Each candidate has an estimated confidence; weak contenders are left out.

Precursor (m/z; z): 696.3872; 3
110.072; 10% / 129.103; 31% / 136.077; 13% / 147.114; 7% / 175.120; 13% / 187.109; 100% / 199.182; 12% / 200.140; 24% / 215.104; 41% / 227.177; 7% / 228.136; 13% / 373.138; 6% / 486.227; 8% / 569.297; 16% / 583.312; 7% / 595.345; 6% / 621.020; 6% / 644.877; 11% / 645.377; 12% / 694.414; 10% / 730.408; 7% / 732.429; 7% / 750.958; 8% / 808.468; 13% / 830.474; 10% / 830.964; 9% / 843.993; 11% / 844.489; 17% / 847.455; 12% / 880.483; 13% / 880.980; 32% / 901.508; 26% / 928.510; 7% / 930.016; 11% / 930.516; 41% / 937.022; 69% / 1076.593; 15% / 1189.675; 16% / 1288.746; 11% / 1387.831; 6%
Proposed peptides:
#1 DVADADIVVLTKDMAIKNR, probable
Modified residues: none
Chemical formula: C89H155N25O30S
Calculated mass: 2086.1092 Da
Mass error: +14.6 ppm
Bond coverage: 12 of 18
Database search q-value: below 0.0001
Neutral mass: 2086.140 Da
Order not fixed by the main ion series: D1-V2, T11-K12, M14-N18
Peak assignments: a2 187.109 | y17 2+ 937.022 | b2 215.104 | y16 2+ 901.508 | y15 2+ 13C 844.489 | y10 1189.675 | y9 1076.593 | y14 2+ 808.468 | y1 175.120 | y11 2+ 13C 645.377 | y7 847.455 | y15 2+ 843.993 | y11 2+ 644.877 | y11 1288.746 | y12 2+ 694.414 | y13 2+ 750.958 | y17-NH3 2+ 928.510 | y6 732.429 | y12 1387.831 | internal ADAD 373.138 | y10 2+ 595.345

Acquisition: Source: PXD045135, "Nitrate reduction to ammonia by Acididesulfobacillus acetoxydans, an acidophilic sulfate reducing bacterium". organism=Acididesulfobacillus acetoxydans. Sample conditions: strain: DSM 29876; material: cells; medium: anoxic basal medium with glycerol and yeast extract; time: mid-exponential phase; treatment: sulfate as electron acceptor (20 mM sulfate). The protease here was trypsin. Instrument used: Orbitrap Exploris 480. Fragmentation used: HCD.